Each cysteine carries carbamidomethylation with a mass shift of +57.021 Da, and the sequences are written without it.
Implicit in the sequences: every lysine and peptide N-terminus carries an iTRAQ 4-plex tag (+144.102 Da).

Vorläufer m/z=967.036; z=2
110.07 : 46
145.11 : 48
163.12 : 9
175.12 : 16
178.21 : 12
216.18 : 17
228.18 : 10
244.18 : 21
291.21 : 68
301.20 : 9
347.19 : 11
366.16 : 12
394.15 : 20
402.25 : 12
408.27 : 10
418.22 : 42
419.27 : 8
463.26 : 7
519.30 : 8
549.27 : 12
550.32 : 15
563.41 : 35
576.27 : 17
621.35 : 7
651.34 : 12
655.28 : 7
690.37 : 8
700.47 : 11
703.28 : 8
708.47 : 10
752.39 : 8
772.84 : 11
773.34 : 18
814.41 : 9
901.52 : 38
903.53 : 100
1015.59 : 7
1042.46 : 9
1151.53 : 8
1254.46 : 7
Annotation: 110.07 = H immonium; 145.11 = whole tag; 216.18 = a1; 244.18 = b1; 291.21 = y1; 519.30 = b3; 563.41 = y2; 690.37 = b5; 700.47 = y3; 1015.59 = y6
Proposed peptide: VFQGNLDNNSHKK (confidence 99%)
PTMs: only the fixed ones | Monoisotopic mass: 1932.0543 Da | Matched intensity: 36% | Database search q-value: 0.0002 | Source protein: Lactadherin (Mfge8, P21956) | Protein's organism: Mus musculus | Order taken from the database: F2-Q3, G4-N5, L6-D7, N8-S10

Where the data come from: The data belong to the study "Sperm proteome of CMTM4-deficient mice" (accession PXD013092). Sampled organism(s): Mus musculus. The protease used was trypsin. Measured on Q Exactive.